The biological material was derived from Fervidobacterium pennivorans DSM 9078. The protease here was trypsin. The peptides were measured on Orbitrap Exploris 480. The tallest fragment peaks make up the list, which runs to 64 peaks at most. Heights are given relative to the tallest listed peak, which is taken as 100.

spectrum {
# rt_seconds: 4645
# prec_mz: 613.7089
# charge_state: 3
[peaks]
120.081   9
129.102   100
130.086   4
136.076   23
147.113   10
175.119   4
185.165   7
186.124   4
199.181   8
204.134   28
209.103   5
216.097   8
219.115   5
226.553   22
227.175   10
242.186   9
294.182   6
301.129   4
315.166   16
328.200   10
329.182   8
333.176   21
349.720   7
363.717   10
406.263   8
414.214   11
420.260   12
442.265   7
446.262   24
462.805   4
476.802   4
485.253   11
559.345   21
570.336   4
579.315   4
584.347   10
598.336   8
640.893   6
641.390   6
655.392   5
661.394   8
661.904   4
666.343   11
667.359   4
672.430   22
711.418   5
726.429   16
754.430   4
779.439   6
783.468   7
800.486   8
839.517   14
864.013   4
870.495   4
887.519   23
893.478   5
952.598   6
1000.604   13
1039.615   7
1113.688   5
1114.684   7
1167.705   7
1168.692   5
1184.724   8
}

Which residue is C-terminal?
It is lysine (K).

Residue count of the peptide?
Residues: 16.

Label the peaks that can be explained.
147.113 is y1 | 204.134 is y2 | 333.176 is y3 | 446.262 is y4 | 559.345 is y5 | 672.430 is y6 | 800.486 is y7 | 887.519 is y8 | 1000.604 is y9 | 1113.688 is y10 | 1184.724 is y11 | 661.394 is y12^2 | 242.186 is b2 | 655.392 is b5 | 328.200 is b5^2 | 726.429 is b6 | 363.717 is b6^2 | 839.517 is b7 | 420.260 is b7^2 | 952.598 is b8 | 476.802 is b8^2 | 584.347 is b10^2 | 640.893 is b11^2 | 129.102 is y1-H2O | 130.086 is y1-NH3 | 186.124 is y2-H2O | 315.166 is y3-H2O | 783.468 is y7-NH3 | 870.495 is y8-NH3 | 199.181 is LL-CO internal | 209.103 is HA internal | 216.097 is SQ internal | 227.175 is LL internal | 301.129 is YH internal | 329.182 is LSQ internal | 414.214 is LYH internal | 442.265 is LLSQ internal | 485.253 is LYHA internal | 136.076 is imm. Y | 641.390 is b11^2+i | 1114.684 is y10+i

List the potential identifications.
  LKLYHALLSQLLIEGK [0.99]